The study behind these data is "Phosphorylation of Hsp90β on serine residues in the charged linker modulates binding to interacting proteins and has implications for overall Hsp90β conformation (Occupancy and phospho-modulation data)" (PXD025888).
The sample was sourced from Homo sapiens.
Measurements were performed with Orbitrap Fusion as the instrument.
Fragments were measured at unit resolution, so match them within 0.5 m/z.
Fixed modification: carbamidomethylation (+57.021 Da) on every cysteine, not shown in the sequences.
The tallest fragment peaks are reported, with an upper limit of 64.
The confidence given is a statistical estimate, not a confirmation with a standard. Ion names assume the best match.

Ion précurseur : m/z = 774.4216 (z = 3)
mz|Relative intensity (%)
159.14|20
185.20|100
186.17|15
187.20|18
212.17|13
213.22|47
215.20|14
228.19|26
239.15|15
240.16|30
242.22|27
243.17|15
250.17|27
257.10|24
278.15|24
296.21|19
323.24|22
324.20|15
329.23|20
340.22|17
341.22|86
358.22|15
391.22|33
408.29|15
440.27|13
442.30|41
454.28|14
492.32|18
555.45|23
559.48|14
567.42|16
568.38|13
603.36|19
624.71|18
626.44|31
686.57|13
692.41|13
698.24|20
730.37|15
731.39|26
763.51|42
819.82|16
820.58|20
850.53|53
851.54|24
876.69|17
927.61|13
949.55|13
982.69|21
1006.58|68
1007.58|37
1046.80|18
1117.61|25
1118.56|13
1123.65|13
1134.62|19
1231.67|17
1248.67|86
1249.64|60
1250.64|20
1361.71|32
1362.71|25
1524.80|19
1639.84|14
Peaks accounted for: 442.30 = y3+ +TWK[+8.0142]; 555.45 = y4+ +L; 278.15 = y4++; 626.44 = y5+ +A; 763.51 = y6+ +H; 850.53 = y7+ +S; 949.55 = y8+ +V; 1006.58 = y9+ +G; 1134.62 = y10+ +Q; 1248.67 = y11+ +N; 624.71 = y11++; 1361.71 = y12+ +I; 1524.80 = y13+ +Y; 819.82 = y14++ +N; 876.69 = y15++ +L; 213.22 = b2+ +VL; 1117.61 = y10-NH3+; 1231.67 = y11-NH3+; 185.20 = a2+; 323.24 = b3-H2O+ or y2-H2O+; 341.22 = y2+ or b3+; 159.14 = immonium W; 851.54 = y7+ iso1; 1007.58 = y9+ iso1; 1118.56 = y10-NH3+ iso1; 1249.64 = y11+ iso1; 1362.71 = y12+ iso1
Interpretation: VLQQTLNYINQGVSHALTWK[+8.0142]
Confidence in the match: confident
Modifications: a heavy SILAC label on K20 | Formula: C99[13C]6H165N27[15N]2O30 | Error: +0.5 ppm | Explained intensity: 59% | Cleavages seen: 14 of 19 | From protein: Importin-7 (IPO7, O95373) | Measured neutral mass: 2320.243 Da | Residues whose order the peaks leave open: V1-L2, Q3-T5, T18-K20